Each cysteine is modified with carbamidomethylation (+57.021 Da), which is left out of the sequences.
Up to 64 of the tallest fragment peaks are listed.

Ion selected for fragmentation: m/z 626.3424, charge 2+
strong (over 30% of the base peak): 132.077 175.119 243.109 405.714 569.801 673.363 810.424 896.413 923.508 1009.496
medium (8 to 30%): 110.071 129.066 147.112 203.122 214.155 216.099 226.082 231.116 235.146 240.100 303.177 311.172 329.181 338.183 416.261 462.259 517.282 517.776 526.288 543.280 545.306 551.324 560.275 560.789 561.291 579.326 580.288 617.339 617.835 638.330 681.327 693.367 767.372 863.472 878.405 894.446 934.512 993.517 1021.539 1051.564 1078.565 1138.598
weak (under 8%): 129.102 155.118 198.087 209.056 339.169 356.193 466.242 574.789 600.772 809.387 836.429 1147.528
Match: ISQLHQEIQR
Match confidence: 0.99
Mods: none
Calculated mass: 1250.6731 Da
Mass error: -2.3 ppm
Share of listed intensity explained: 53%
Bonds covered: 9 of 9
From protein: Keratin, type II cytoskeletal 78 (KRT78, Q8N1N4)
Location: 329-338
Cleavage: one end was not made by the enzyme
Matched peaks: y1 at 175.119; y2 at 303.177; y3 at 416.261; y4 at 545.306; y5 at 673.363; y6 at 810.424; y6++ at 405.714; y7 at 923.508; y7++ at 462.259; y8 at 1051.564; y8++ at 526.288; y9 at 1138.598; y9++ at 569.801; b3 at 329.181; b5 at 579.326; b7 at 836.429; y8-H2O++ at 517.282; y8-NH3++ at 517.776; y9-H2O++ at 560.789; y9-NH3++ at 561.291; b3-H2O at 311.172; p-H2O++ at 617.339; p-NH3++ at 617.835; internal SQ-H2O at 198.087; internal SQ at 216.099; internal SQLH at 466.242; immonium H at 110.071

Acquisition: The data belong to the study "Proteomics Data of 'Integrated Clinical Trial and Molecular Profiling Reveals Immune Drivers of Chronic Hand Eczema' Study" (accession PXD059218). Sample from Homo sapiens. Conditions of this sample: material: skin. Protease used: trypsin. The mass spectrometer used was Orbitrap Exploris 480, with HCD as the fragmentation method.